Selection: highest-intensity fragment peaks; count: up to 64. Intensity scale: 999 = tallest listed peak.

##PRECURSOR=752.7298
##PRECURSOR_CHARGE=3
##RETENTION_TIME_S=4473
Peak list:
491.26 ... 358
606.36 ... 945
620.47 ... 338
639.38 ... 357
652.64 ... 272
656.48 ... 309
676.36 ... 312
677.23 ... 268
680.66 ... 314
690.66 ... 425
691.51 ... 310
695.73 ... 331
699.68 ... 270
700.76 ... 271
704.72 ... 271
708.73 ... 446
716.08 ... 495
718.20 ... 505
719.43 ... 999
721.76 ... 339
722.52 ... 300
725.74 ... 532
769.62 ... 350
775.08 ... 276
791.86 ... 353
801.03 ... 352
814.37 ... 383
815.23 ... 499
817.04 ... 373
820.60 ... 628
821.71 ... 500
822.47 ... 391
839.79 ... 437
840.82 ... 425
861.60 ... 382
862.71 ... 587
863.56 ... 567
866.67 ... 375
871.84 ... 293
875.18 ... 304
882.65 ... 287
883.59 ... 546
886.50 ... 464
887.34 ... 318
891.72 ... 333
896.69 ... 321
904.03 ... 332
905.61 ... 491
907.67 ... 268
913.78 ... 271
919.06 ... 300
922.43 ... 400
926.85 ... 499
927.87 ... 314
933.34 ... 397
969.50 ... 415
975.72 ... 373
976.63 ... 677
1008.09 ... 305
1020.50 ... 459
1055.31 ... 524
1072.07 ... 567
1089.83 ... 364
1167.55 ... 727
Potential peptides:
1. LGANSGLHIIIFDE(cam)IDAIC(cam)K | fairly high, 85%
2. none of these | very low, 15%
Calculated mass: 2255.1620 Da; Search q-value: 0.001
Fragment assignments: 719.43 is y6 | 606.36 is y5 | 1167.55 is y9 | 976.63 is b10 | 1072.07 is y19²⁺ | 883.59 is b16²⁺ | 905.61 is y7 | 1020.50 is y8 | 975.72 is b18²⁺ | 491.26 is y4 | 769.62 is b14²⁺ | 676.36 is b13²⁺ | 1008.09 is y17²⁺ | 919.06 is b17²⁺ | 907.67 is y15²⁺

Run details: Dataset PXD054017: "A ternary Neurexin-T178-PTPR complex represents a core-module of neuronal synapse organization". Species in the dataset: Mus musculus and Rattus norvegicus. Recorded for this sample: material: brain membrane fraction; treatment: affinity purification with anti-RTN4R; method: Orbitrap Elite, CID top10. Digestion was done with trypsin. MS2 resolution: low (0.5 m/z tolerance).